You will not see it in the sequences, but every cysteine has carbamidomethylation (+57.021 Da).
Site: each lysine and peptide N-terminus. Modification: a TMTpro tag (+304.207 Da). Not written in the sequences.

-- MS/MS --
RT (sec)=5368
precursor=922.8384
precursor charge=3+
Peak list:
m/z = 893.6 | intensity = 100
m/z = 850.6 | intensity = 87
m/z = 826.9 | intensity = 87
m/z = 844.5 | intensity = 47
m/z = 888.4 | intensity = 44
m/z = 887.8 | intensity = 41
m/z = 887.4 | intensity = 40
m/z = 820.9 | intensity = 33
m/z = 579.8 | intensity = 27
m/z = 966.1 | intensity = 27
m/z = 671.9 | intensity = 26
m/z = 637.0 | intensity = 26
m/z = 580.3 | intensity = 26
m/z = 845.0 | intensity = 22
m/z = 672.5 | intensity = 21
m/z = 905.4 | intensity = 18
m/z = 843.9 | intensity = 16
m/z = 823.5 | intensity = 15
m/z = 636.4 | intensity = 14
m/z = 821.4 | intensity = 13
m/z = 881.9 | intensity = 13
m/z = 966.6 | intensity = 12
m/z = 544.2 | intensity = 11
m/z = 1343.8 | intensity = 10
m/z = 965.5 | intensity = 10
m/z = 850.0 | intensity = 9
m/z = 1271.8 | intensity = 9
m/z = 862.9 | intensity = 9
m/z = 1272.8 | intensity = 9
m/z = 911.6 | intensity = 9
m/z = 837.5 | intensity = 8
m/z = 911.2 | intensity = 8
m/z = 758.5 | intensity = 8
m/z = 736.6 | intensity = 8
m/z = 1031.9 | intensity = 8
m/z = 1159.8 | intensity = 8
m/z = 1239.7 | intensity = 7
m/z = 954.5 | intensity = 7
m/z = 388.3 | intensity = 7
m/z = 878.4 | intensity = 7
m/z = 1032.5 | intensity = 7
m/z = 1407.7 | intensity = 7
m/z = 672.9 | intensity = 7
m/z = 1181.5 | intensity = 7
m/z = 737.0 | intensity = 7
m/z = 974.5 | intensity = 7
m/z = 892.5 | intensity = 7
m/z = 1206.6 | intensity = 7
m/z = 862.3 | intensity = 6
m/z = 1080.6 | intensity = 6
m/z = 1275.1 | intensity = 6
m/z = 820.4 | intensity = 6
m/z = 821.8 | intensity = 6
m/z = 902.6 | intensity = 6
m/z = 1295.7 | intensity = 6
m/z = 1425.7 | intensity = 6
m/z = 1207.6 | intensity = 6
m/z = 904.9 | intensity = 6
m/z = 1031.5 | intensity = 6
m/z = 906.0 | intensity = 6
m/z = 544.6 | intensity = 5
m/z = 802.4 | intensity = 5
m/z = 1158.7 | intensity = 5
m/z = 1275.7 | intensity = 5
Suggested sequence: QILVSELALAENTNEDKAEA
Assignment confidence: probable, 90%
Calculated monoisotopic mass: 2765.4944 Da; Mass error: -0.4 ppm; Matched intensity: 17%; Backbone bonds with an ion: 10 of 19; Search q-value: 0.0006; Peptide ends: one end was not made by the enzyme; Order not fixed by the main ion series: Q1-V4, S5-E6, L7-A8, D16-A20
Marked peaks: 579.8 is b(8) 2+, 671.9 is b(10) 2+, 843.9 is b(13) 2+, 636.4 is b(9) 2+, 966.6 is y(6), 965.5 is b(15) 2+, 1271.8 is b(9), 1272.8 is b(9) isotope, 837.5 is y(5), 758.5 is b(4), 736.6 is b(11) 2+, 1181.5 is y(8), 974.5 is b(6), 1080.6 is y(7), 820.4 is y(5)-NH3, 1295.7 is y(9), 1158.7 is b(8)

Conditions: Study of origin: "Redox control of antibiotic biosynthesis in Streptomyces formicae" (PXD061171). Source species: Streptomyces formicae. Cleavage enzyme: trypsin. The peptide ions were fragmented by CID; the mass spectrometer was Orbitrap Eclipse. Fragments were measured at unit resolution, so match them within 0.5 m/z.